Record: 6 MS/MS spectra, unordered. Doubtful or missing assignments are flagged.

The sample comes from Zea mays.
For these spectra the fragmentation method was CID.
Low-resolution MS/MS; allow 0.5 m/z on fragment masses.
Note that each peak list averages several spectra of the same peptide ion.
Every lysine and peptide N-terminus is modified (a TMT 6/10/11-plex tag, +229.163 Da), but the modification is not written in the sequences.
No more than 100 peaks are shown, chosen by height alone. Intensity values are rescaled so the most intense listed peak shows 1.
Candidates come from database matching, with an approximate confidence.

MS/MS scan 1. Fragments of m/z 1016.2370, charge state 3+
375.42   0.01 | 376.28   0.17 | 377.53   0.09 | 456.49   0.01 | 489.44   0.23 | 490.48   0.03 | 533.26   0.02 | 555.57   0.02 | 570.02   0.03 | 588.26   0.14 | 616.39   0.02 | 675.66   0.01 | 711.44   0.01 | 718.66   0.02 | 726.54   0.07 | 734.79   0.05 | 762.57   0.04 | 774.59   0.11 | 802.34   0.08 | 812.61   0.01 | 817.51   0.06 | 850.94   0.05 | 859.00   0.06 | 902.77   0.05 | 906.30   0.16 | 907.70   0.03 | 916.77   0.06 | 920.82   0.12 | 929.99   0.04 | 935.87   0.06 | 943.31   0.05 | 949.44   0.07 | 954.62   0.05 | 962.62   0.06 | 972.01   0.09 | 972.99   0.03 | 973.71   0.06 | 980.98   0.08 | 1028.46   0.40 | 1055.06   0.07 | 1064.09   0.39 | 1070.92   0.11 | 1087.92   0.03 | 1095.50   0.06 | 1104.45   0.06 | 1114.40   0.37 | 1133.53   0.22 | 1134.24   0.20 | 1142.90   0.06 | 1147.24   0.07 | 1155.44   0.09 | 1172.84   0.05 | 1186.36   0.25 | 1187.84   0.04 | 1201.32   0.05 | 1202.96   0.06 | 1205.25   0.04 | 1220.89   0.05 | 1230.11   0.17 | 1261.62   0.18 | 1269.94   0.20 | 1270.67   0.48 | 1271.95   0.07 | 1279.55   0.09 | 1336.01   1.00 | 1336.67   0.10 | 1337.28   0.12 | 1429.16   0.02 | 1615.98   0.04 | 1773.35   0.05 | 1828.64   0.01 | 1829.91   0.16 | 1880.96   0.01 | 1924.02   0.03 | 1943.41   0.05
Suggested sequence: TLTSAAAETFTYETLLIATGSSVIK (0.90)
Theoretical neutral mass: 3045.6891 Da
Order taken from the database: T1-A5, A7-E13
Fragment assignments: 376.28 y1; 489.44 y2; 490.48 y2 isotope; 588.26 y3; 762.57 y5; 774.59 b6; 817.51 a7; 859.00 b14++; 920.82 y7; 972.01 b16++; 973.71 y8-H2O; 1028.46 b17++; 1055.06 b18-H2O++; 1064.09 b18++; 1114.40 b19++; 1134.24 b20-H2O++; 1172.84 y20++; 1230.11 b22++; 1270.67 b23-H2O++; 1279.55 b23++; 1336.01 b24++; 1615.98 b13; 1829.91 b15

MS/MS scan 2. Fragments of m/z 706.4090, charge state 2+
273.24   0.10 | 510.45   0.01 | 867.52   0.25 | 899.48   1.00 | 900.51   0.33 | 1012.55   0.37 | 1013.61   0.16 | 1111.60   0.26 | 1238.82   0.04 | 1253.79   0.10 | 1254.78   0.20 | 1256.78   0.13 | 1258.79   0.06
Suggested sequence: AVLPQEVEAAR (0.90)
Theoretical neutral mass: 1410.8034 Da
Order taken from the database: P4-E6, V7-R11
Fragment assignments: 273.24 a1; 867.52 b6; 899.48 y8; 900.51 y8 isotope; 1012.55 y9; 1013.61 y9 isotope; 1111.60 y10

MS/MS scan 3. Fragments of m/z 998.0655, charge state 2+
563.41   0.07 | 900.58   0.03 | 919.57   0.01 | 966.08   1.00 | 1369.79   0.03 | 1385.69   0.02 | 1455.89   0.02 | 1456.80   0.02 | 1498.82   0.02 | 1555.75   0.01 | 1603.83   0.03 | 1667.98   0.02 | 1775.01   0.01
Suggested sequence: VFSPEEISAM(ox)ILGK (0.60)
Fragment assignments: 563.41 b3; 900.58 b6-H2O

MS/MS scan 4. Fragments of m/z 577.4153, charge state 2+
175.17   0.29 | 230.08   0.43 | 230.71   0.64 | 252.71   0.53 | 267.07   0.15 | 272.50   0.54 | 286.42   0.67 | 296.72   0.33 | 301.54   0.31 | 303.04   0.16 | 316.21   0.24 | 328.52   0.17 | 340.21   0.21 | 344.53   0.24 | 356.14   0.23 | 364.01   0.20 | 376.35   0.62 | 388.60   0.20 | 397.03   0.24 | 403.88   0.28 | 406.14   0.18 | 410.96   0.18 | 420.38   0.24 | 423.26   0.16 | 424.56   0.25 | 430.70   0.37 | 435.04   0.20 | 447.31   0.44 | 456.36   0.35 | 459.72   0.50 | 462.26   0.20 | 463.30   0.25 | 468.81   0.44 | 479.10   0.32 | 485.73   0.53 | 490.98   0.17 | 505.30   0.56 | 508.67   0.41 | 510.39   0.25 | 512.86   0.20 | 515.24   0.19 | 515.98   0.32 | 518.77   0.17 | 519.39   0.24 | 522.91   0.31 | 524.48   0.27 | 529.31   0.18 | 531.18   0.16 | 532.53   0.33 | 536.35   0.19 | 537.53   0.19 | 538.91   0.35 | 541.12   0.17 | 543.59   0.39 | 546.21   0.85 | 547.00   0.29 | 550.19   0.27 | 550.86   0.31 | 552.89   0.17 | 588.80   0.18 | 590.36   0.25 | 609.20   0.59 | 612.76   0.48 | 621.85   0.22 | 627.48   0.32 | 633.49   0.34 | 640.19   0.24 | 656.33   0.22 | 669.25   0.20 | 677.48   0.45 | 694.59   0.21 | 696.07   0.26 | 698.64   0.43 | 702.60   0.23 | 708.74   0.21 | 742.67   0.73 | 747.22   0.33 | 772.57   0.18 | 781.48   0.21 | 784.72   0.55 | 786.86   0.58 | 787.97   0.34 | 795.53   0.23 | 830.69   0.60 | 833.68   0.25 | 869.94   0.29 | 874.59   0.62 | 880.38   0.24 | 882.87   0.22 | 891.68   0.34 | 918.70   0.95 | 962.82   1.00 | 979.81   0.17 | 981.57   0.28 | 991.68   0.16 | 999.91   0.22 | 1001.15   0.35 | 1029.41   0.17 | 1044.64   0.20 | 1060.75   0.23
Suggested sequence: ILLLLLAR (0.90)
Theoretical neutral mass: 1152.8161 Da
Order taken from the database: I1-L2, L6-A7
Fragment assignments: 175.17 y1; 456.36 b2; 698.64 y6; 795.53 b5; 979.81 b7

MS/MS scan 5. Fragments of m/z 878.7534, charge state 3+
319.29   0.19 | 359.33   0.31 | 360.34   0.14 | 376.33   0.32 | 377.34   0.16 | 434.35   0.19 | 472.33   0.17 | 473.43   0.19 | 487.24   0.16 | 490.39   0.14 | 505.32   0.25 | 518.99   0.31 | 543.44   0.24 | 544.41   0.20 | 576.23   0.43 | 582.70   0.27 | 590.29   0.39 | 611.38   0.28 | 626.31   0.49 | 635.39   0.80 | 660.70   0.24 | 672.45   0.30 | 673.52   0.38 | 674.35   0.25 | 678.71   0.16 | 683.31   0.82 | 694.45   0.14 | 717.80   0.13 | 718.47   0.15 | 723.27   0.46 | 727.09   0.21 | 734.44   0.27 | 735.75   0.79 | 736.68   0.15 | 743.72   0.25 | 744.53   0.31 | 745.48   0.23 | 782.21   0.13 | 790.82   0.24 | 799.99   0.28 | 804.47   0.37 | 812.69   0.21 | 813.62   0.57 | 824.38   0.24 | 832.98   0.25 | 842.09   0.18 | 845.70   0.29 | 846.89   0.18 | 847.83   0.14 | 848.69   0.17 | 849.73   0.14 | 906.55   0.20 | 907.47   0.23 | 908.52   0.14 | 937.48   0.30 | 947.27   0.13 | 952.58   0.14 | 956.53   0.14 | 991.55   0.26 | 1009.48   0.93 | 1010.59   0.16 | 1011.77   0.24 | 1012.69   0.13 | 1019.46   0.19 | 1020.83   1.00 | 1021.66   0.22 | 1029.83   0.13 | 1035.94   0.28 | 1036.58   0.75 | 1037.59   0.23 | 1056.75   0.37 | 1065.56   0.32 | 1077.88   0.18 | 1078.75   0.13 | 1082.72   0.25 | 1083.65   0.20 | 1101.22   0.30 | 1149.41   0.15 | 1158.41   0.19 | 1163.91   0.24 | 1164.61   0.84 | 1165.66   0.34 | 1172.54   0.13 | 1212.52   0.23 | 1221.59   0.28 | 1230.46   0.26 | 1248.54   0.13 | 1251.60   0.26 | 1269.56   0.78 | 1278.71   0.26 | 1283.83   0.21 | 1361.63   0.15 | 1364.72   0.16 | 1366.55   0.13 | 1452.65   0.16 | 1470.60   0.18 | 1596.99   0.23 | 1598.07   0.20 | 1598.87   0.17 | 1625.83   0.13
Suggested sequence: LFGM(ox)DQVQGGSPYGAGTFAADGSR (0.99)
Theoretical neutral mass: 2633.2383 Da
Order taken from the database: L1-F2, G3-M4, D5-Q6, A15-G16, G22-R24
Fragment assignments: 319.29 y3; 434.35 y4; 472.33 b2-H2O; 487.24 y5-H2O; 490.39 b2; 505.32 y5; 576.23 y6; 635.39 y13++; 694.45 b4; 723.27 y7; 735.75 y16++; 799.99 y17++; 804.47 b13-H2O++; 813.62 b13++; 824.38 y8; 832.98 b14-H2O++; 842.09 b14++; 937.48 b6; 952.58 y10; 956.53 b17++; 1009.48 y11; 1010.59 y11 isotope; 1036.58 b7; 1037.59 b7 isotope; 1056.75 b19-H2O++; 1065.56 b19++; 1101.22 b20++; 1164.61 b8; 1165.66 b8 isotope; 1172.54 y12; 1221.59 b9; 1269.56 y13; 1278.71 b10; 1470.60 y16; 1625.83 b13

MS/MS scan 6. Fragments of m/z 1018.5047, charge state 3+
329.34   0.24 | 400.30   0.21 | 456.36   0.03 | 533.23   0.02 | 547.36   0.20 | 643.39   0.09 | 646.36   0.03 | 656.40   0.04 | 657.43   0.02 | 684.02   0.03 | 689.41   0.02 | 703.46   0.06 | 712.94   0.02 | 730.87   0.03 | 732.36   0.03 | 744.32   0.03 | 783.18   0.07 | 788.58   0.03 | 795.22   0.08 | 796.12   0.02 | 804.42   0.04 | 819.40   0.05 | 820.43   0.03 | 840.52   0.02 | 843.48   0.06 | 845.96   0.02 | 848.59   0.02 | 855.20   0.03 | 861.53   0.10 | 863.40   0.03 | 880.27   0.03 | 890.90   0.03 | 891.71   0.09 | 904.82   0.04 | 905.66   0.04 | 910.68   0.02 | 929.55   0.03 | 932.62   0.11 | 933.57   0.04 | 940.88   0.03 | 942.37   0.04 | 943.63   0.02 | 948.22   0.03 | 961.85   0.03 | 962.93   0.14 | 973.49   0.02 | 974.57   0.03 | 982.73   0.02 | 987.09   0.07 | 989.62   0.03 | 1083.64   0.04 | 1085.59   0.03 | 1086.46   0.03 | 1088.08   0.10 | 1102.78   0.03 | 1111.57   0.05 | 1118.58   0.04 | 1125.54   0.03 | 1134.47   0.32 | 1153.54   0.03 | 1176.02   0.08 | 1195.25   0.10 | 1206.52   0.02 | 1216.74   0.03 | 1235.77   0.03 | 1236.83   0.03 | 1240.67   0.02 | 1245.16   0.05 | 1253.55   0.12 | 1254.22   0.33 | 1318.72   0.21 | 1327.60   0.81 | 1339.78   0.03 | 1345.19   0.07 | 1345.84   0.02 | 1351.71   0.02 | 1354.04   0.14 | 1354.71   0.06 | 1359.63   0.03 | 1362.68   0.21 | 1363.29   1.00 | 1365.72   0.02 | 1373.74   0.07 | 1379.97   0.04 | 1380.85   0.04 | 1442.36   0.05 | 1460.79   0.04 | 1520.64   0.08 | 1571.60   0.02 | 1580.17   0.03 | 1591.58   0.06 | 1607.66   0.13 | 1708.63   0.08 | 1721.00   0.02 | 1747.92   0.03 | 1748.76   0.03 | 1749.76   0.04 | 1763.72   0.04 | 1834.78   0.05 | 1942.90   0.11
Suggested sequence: NWLTFNEPQTFTSFSYGTGVFAPGR (0.99)
Theoretical neutral mass: 3052.4922 Da
Order taken from the database: N1-L3, N6-E7, P8-Q9, S13-F14, S15-Y16, P23-R25
Fragment assignments: 329.34 y3; 400.30 y4; 547.36 y5; 643.39 b3; 646.36 y6; 703.46 y7; 744.32 b4; 804.42 y8; 843.48 y9-H2O; 861.53 y9; 891.71 b5; 962.93 b14-H2O++; 1088.08 b16-H2O++; 1111.57 y11; 1125.54 b17++; 1134.47 b7; 1176.02 b18++; 1254.22 b20++; 1318.72 b21-H2O++; 1327.60 b21++; 1345.84 y13; 1354.04 b22-H2O++; 1359.63 b9; 1363.29 b22++; 1460.79 b10; 1607.66 b11; 1708.63 b12; 1942.90 b14